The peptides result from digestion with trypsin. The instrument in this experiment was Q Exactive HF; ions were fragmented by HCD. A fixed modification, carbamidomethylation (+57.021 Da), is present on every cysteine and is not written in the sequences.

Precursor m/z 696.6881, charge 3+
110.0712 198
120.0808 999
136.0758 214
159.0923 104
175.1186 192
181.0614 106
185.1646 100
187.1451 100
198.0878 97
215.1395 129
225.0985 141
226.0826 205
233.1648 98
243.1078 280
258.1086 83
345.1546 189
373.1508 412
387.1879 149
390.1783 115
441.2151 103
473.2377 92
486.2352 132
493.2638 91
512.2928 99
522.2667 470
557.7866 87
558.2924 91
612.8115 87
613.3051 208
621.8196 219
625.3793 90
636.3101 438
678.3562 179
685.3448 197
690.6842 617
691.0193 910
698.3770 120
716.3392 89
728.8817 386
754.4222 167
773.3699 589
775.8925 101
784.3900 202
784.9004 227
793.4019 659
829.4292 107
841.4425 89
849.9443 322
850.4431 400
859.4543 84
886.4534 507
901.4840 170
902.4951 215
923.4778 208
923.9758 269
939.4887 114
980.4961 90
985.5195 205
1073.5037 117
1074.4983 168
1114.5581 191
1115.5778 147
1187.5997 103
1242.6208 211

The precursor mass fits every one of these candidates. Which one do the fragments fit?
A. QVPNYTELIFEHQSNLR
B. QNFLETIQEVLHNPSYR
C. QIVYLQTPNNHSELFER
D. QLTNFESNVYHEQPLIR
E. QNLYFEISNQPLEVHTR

The answer is B. The matched b and y ions number 2 for A, 20 for B, 3 for C, 4 for D and 6 for E.

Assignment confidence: confident
Fragment matches: imm H (110.0712) | imm F (120.0808) | imm Y (136.0758) | y1 (175.1186) | int(TI-28) (187.1451) | int(TI) (215.1395) | b2-18 (225.0985) | b2-17 (226.0826) | b2 (243.1078) | int(QE) (258.1086) | b3-17 (373.1508) | y6(2+) (387.1879) | b3 (390.1783) | b4-17 (486.2352) | y8(2+) (493.2638) | y4 (522.2667) | y9(2+) (557.7866) | y9(2+) isotope (558.2924) | y10-18(2+) (612.8115) | y10-17(2+) (613.3051) | y10(2+) (621.8196) | y5 (636.3101) | y11(2+) (678.3562) | prec-18(3+) (690.6842) | prec-17(3+) (691.0193) | y12(2+) (728.8817) | y6 (773.3699) | y13-18(2+) (784.3900) | y13(2+) (793.4019) | y14(2+) (849.9443) | y14(2+) isotope (850.4431) | y7 (886.4534) | y15(2+) (923.4778) | y15(2+) isotope (923.9758) | y16(2+) (980.4961) | y8 (985.5195) | y9 (1114.5581) | y10 (1242.6208)